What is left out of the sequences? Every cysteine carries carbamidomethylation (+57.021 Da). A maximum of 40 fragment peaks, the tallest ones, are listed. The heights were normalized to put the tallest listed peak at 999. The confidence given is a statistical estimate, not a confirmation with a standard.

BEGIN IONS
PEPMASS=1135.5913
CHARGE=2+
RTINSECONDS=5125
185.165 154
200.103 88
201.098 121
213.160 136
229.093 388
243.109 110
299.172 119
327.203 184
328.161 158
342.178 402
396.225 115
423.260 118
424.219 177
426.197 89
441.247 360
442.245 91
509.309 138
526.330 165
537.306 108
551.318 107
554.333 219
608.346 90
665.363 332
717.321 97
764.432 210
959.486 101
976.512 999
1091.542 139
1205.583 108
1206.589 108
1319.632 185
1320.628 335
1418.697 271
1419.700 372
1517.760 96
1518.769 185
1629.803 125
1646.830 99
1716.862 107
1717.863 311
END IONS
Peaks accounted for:
mz,ion
423.260,y3 +YLK
551.318,y4 +Q
665.363,y5 +N
764.432,y6 +V
976.512,y8 +PD
1091.542,y9 +D
1205.583,y10 +N
1319.632,y11 +N
1418.697,y12 +V
1517.760,y13 +V
1716.862,y15 +AQ
213.160,b2 +LV
327.203,b3 +N
441.247,b4 +N
554.333,b5 +I
959.486,y8-NH3
424.219,b4-NH3
537.306,b5-NH3
608.346,b6-NH3
185.165,a2
200.103,internal AQ
201.098,internal NN-CO
229.093,internal NN
243.109,internal NQ
299.172,internal NIA
328.161,internal VNN
342.178,internal NNI
426.197,internal PDVN
717.321,internal PDVNQY
1206.589,y10 M+1
1419.700,y12 M+1
Leading candidate: LVNNIAQVVNNDPDVNQYLK
ID confidence: high
Other contenders: n/a
Modified residues: none
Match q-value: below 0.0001
Protein: Alpha-1,4 glucan phosphorylase (TGME49_310670, S8EYF4)
Protein's organism: Toxoplasma gondii
Observed mass: 2269.168 Da

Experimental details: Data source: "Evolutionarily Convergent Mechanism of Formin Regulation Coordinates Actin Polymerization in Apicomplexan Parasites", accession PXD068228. In terms of species, the sample is from Toxoplasma gondii ME49. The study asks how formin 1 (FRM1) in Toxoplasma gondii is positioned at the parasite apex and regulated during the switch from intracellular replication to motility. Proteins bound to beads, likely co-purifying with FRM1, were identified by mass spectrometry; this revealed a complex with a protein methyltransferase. Sample details: strain: ME49; extract: in-gel tryptic digest. Enzymatic digestion was performed using trypsin. Run on Orbitrap Eclipse.